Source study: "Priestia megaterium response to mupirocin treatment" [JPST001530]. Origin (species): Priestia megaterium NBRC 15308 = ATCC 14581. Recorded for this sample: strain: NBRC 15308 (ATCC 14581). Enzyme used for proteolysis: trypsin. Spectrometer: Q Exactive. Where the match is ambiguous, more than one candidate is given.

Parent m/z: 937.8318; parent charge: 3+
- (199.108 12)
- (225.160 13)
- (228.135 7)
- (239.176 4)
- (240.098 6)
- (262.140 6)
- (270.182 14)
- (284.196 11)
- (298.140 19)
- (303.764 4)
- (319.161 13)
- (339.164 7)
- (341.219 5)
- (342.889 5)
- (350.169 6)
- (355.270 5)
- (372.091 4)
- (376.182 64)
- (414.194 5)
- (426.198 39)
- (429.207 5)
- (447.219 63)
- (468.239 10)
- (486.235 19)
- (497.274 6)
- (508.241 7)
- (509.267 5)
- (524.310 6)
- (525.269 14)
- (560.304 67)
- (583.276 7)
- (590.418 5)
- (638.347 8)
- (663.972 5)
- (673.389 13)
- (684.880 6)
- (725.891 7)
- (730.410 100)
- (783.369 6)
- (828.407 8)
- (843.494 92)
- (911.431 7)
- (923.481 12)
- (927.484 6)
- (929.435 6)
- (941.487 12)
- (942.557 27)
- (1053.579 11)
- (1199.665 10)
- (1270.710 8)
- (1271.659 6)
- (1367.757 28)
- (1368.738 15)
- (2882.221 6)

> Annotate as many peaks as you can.
730.410 y8 | 843.494 y9 | 560.304 y6 | 376.182 y4 | 447.219 y5 | 426.198 int. PAEQ | 1367.757 y14 | 942.557 y10 | 298.140 int. PAE | 525.269 int. PAEQV | 270.182 b3 | 319.161 y3 | 673.389 y7 | 199.108 int. PT | 941.487 b10 | 923.481 b10-18 | 284.196 int. IGI | 1199.665 y12 | 638.347 b7-18 | 1270.710 y13 | 228.135 int. QV | 725.891 y15-18^2+ | 927.484 y19-17^2+ | 1271.659 y26^2+ | 262.140 y2 | 429.207 y5-18 | 341.219 int. QVI

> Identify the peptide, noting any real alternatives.
LGVLDASEGVPTFGTPAEQVIGIIAGGDK
Chance of being right: 99%

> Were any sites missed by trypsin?
No site was missed.

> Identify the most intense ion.
That peak, m/z 730.410, is y8: the last 8 residues (GIIAGGDK), charge 1+.

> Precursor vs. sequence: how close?
Computed m/z 937.8307, giving +1.2 ppm error.

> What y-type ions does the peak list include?
y2, y3, y4, y5, y6, y7, y8, y9, y10, y12, y13, y14 and y26.